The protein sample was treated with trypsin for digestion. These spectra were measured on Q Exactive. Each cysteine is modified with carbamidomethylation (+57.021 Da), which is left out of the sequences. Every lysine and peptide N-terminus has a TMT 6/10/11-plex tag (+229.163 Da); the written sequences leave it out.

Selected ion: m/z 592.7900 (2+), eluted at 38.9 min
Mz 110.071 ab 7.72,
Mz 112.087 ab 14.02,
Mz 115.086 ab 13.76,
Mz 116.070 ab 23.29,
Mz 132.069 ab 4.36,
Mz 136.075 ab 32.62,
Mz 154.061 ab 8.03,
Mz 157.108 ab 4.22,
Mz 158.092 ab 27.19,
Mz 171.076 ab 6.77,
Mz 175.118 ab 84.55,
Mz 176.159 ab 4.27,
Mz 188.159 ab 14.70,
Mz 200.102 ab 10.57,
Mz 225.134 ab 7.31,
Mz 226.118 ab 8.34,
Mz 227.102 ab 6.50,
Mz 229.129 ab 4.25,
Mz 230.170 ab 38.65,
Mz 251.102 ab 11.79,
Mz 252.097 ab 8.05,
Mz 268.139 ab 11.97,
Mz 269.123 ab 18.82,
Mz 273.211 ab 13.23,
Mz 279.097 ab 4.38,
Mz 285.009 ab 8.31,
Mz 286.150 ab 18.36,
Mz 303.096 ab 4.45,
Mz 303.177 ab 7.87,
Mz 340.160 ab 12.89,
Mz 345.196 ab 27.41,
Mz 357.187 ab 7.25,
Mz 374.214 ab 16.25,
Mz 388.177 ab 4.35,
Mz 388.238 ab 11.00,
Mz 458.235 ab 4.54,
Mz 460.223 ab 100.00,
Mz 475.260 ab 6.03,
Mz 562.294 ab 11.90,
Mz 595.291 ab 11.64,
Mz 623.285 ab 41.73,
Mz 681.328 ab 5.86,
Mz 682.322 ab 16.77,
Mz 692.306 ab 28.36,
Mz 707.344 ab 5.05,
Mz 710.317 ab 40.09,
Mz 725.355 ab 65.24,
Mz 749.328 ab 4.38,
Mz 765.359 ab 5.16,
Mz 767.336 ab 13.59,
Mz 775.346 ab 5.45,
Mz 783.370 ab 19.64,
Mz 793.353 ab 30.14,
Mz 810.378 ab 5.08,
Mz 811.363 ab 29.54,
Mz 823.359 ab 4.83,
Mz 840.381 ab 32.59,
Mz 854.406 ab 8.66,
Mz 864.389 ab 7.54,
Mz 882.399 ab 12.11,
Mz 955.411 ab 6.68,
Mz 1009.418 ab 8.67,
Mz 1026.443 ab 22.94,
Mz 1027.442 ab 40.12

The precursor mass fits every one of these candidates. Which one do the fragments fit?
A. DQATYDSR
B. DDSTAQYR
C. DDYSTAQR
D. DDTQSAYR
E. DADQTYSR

The answer is C, DDYSTAQR. The b and y ions that match come to 3 for A, 5 for B, 13 for C, 5 for D and 3 for E.

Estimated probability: 0.99
Matched peaks: b2 = 460.223, y1 = 175.118, y6 = 725.355, b3 = 623.285, b4 = 710.317, whole tag = 230.170, imm(Y) = 136.075, y7 = 840.381, b5-H2O = 793.353, b5 = 811.363, b4-H2O = 692.306, b1 = 345.196, y1-NH3 = 158.092, a5 = 783.370, y2-NH3 = 286.150, a4 = 682.322, y3 = 374.214, imm(R-NH3) = 112.087, b6 = 882.399, y5 = 562.294, int(YS) = 251.102, a3 = 595.291, int(AQ) = 200.102, a6 = 854.406, y2 = 303.177, b6-H2O = 864.389, y3-NH3 = 357.187, y4 = 475.260, y6-H2O = 707.344, y7-NH3 = 823.359, y4-NH3 = 458.235, int(DY) = 279.097, y4-H2O²⁺ = 229.129, y1-H2O = 157.108